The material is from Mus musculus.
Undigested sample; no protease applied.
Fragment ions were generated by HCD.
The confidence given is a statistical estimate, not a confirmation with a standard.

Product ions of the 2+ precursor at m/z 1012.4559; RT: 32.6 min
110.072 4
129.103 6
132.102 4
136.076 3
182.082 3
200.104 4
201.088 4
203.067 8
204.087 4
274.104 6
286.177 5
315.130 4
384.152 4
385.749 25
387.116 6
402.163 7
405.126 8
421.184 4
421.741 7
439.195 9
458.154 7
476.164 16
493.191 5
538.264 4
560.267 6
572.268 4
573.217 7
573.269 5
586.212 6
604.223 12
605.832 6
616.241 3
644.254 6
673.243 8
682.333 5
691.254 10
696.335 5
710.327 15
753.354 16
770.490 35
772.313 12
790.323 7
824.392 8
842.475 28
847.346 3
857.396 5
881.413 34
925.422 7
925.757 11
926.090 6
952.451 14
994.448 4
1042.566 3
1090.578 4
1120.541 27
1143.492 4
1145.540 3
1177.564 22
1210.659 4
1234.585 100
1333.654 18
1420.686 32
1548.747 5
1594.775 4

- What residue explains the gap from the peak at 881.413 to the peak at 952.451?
  The spacing comes out at 71.038. That corresponds to alanine (A), residue mass 71.037.

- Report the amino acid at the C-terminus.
  Residue: alanine (A).

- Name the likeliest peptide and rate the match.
  SDSDAQSVGGPAAGAGGRYTEA (99%)

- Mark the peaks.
  imm Y = 136.076 | internal-AQ = 200.104 | y2-18 = 201.088 | b2 = 203.067 | internal-SDA = 274.104 | internal-DAQ = 315.130 | b4-18 = 387.116 | internal-SDAQ = 402.163 | b4 = 405.126 | b5-18 = 458.154 | b5 = 476.164 | b6-18 = 586.212 | b6 = 604.223 | b7-18 = 673.243 | b7 = 691.254 | y6 = 696.335 | y7 = 753.354 | b8-18 = 772.313 | b8 = 790.323 | y8 = 824.392 | b9 = 847.346 | y9 = 881.413 | y10 = 952.451 | y12 = 1120.541 | b13 = 1143.492 | y13 = 1177.564 | y14 = 1234.585 | y15 = 1333.654 | y16 = 1420.686 | y17 = 1548.747

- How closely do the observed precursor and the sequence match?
  Expected m/z 1012.4512; deviation +4.6 ppm.

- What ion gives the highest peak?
  That peak, m/z 1234.585, is y14: the last 14 residues (GGPAAGAGGRYTEA), charge 1+.

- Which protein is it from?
  Serine/threonine-protein kinase LMTK1 (Aatk, Q80YE4), residues 1344 to 1365.